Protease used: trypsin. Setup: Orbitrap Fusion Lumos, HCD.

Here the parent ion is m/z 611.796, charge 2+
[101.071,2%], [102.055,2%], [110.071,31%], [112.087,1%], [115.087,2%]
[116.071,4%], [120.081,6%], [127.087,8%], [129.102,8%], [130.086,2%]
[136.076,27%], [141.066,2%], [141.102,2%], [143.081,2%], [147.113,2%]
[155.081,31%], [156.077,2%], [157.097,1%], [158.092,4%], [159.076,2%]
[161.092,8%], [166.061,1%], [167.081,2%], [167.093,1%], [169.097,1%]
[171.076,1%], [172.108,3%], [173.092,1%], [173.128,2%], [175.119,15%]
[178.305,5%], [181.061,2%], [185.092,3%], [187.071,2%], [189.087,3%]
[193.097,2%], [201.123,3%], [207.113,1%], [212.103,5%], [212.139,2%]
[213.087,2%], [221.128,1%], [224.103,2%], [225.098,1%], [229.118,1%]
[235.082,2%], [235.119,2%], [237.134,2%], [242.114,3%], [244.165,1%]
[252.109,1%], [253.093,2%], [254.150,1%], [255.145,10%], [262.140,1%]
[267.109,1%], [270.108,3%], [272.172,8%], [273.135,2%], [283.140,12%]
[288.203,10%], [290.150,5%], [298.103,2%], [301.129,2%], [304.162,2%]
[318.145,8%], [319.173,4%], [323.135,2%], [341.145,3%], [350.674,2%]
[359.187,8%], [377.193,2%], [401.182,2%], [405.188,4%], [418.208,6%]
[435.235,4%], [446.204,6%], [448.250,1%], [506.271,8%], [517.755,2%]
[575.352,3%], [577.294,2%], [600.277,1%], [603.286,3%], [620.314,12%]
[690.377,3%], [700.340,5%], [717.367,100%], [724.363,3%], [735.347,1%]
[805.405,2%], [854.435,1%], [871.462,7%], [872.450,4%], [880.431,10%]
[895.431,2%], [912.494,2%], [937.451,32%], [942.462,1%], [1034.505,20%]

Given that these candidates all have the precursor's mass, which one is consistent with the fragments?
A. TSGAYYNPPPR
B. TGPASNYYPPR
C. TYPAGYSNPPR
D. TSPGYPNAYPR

Answer: D
b and y ions matched: 5 for A, 3 for B, 2 for C and 12 for D.

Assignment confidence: near certain, 99%
Matched peaks:
  112.087 imm R-NH3
  127.087 internal PG-CO
  136.076 imm Y
  155.081 internal PG
  157.097 internal SP-CO
  158.092 y1-NH3
  161.092 a2
  167.081 internal SP-H2O
  171.076 b2-H2O
  175.119 y1
  185.092 internal SP
  189.087 b2
  212.103 internal PN
  224.103 internal SPG-H2O
  242.114 internal SPG
  255.145 y2-NH3
  272.172 y2
  283.140 internal PNA
  318.145 internal PGY
  350.674 y6-NH3++
  359.187 y6++
  418.208 y3-NH3
  435.235 y3
  446.204 internal YPNA
  506.271 y4
  517.755 y9++
  600.277 internal PGYPNA
  620.314 y5
  700.340 y6-NH3
  717.367 y6
  880.431 y7
  937.451 y8
  1034.505 y9